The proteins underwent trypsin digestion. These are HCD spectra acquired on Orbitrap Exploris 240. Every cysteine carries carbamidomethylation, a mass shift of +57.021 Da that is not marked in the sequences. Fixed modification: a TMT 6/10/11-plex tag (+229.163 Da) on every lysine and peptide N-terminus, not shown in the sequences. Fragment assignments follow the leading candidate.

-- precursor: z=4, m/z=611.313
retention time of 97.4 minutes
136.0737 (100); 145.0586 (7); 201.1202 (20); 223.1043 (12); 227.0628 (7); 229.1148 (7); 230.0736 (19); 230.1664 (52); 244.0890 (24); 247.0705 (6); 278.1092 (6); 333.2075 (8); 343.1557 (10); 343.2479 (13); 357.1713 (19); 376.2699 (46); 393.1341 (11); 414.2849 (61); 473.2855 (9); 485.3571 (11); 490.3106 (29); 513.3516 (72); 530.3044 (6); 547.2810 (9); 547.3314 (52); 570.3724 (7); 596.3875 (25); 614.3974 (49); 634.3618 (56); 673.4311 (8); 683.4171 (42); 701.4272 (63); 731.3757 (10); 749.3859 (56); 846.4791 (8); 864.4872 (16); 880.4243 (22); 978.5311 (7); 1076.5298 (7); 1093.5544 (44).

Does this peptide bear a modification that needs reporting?
No, nothing to report.

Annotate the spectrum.
376.27 is y1 +K, 490.31 is y2 +N, 547.33 is y3 +G, 634.36 is y4 +S, 749.39 is y5 +D, 880.42 is y6 +M, 343.25 is b1 +L, 414.28 is b2 +A, 513.35 is b3 +V, 614.40 is b4 +T, 701.43 is b5 +S, 864.49 is b6 +Y, 978.53 is b7 +N, 1093.55 is b8 +D, 473.29 is y2-17, 530.30 is y3-17, 731.38 is y5-18, 596.39 is b4-18, 683.42 is b5-18, 846.48 is b6-18, 1076.53 is b8-17, 485.36 is a3, 673.43 is a5, 145.06 is int(SG), 201.12 is int(VT), 229.11 is int(DI), 230.07 is int(ND), 244.09 is int(QD), 247.07 is int(MD), 278.11 is int(YN), 343.16 is int(NDI), 357.17 is int(DIQ), 393.13 is int(YND), 136.07 is Imm-Y, 230.17 is cleaved tag

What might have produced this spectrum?
LAVTSYNDIQDLMDSGNK (near certain)

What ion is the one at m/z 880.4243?
Ion y6 is the peak at m/z 880.4243: the last 6 residues (MDSGNK), charge 1+.

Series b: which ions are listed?
b1, b2, b3, b4, b5, b6, b7 and b8.